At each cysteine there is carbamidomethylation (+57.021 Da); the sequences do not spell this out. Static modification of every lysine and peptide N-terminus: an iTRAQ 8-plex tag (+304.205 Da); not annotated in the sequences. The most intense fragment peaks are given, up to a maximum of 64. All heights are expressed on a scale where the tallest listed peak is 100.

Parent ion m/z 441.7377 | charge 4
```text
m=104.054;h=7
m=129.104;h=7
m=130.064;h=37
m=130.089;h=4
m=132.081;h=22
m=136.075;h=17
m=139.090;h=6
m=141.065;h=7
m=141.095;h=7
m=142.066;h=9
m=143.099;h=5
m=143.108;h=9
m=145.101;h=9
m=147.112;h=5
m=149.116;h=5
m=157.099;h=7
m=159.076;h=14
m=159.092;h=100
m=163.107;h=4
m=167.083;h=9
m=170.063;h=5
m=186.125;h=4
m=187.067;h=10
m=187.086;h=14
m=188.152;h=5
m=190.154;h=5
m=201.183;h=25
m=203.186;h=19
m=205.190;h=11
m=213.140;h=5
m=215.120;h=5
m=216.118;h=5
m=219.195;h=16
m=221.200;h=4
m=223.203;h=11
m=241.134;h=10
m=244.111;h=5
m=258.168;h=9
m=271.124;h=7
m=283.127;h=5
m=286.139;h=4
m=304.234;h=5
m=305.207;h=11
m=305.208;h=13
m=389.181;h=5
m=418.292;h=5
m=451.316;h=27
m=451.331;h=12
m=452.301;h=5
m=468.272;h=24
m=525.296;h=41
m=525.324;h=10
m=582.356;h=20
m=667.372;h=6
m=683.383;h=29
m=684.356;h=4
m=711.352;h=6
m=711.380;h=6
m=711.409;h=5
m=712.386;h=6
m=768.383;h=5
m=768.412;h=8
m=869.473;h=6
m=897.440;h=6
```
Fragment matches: 104.054 immonium M, 136.075 immonium Y, 159.092 immonium W, 286.139 int(VGE), 451.316 y1, 468.272 b1, 525.296 b2, 582.356 y2, 683.383 a3, 711.380 b3, 711.409 y3, 768.412 y4, 897.440 b4
Potential peptides:
- YGWWVGEMK (very strong)
Molecular formula: C70[13C]14H122N18[15N]2O19S; Intensity explained: 40%; Cleavages seen: 8 of 8; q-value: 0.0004; Protein match: Src kinase-associated phosphoprotein 2 (SKAP2, A0ABI7Y5G1); Residues: 434-442; Observed mass: 1762.922 Da; Order not shown by the fragments: none

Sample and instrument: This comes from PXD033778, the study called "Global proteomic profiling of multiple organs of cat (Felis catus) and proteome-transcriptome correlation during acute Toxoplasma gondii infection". The sample was sourced from Felis catus. Recorded for this sample: time: 7 days post-infection. The protein sample was treated with trypsin for digestion. Analysis was carried out on TripleTOF 5600.